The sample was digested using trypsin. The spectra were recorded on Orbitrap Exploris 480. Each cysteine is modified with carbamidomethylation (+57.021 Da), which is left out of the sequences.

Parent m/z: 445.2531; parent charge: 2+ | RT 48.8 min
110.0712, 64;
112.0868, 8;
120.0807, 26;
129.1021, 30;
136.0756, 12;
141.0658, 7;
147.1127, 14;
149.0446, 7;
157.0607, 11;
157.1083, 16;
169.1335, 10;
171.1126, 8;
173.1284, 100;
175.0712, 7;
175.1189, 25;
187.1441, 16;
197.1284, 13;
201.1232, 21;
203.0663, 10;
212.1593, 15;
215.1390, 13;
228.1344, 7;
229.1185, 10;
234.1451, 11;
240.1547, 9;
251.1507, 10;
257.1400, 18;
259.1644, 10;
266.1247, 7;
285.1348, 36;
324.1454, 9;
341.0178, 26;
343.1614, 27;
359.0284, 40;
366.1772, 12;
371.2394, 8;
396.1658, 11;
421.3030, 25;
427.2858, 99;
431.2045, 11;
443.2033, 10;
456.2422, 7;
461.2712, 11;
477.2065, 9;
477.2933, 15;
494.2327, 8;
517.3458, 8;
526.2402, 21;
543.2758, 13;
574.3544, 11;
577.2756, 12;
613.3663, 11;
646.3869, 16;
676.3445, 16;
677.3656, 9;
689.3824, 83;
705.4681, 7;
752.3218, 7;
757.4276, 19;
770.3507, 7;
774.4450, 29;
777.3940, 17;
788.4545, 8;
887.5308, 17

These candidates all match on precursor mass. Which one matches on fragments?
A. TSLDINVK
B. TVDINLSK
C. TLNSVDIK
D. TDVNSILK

B fits best. Ion matches (b and y): 2 for A, 8 for B, 3 for C and 3 for D.

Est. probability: 0.99
Explained peaks: y1-18 at 129.1021, y1 at 147.1127, a2 at 173.1284, b2 at 201.1232, y2 at 234.1451, internal DIN at 343.1614, internal DINL at 456.2422, y4 at 461.2712, b5 at 543.2758, y5 at 574.3544, y6 at 689.3824, y7 at 788.4545